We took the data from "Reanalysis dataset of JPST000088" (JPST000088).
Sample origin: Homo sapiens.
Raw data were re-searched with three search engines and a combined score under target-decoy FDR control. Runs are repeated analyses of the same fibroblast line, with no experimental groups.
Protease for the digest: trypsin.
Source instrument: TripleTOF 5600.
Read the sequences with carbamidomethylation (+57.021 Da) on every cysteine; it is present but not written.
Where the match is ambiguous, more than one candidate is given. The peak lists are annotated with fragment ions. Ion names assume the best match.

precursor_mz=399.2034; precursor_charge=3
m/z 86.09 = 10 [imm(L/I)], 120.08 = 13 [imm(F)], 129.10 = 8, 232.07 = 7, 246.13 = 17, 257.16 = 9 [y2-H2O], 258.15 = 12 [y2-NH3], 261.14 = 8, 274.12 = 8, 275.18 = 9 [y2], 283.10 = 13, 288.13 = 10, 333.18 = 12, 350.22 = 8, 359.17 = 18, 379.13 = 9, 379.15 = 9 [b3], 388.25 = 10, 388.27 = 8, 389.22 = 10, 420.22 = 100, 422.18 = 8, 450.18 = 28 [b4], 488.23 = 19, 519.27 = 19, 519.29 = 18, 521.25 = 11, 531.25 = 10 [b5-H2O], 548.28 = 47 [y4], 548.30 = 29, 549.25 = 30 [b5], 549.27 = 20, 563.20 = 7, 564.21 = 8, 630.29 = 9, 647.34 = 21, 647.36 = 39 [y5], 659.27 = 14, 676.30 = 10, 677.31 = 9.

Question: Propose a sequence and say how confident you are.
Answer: FACAVVCIQK [0.95]